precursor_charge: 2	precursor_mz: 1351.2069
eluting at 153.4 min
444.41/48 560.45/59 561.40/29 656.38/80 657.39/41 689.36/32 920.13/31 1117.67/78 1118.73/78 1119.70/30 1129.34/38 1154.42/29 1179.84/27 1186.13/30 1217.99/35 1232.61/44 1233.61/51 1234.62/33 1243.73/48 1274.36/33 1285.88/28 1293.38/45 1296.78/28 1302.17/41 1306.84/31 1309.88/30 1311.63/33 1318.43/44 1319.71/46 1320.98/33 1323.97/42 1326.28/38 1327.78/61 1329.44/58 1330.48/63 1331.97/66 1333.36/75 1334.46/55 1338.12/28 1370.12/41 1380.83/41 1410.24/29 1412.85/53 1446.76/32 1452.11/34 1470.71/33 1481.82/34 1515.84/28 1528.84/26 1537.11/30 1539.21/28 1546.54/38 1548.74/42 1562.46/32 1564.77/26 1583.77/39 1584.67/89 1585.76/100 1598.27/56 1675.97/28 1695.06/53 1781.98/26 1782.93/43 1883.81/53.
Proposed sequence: [TMT6plex]-TIPDYTSFNTVDEWLEAIK[TMT6plex] as its M+1 isotope
Assignment confidence: favoured, 75%
Lower-ranked matches: [TMT6plex]-TIPDYTSFN[Deamidated]TVDEWLEAIK[TMT6plex] (outside chance, 10%)
The extra dalton could be deamidation or an isotope peak.
Identified fragments (top candidate):
656.38	b4
1117.67	y7
1331.97	y9
560.45	y3
444.41	b2
1232.61	y8
657.39	b4 13C
1583.77	b12
1129.34	y17++
689.36	y4
561.40	y3 13C
1154.42	b8
1675.97	y12-H2O
1528.84	y11-H2O

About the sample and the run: The sample was taken from Homo sapiens. The digest was prepared with trypsin. Acquisition: CID on Orbitrap Fusion Lumos. Fragments were measured at unit resolution, so match them within 0.5 m/z.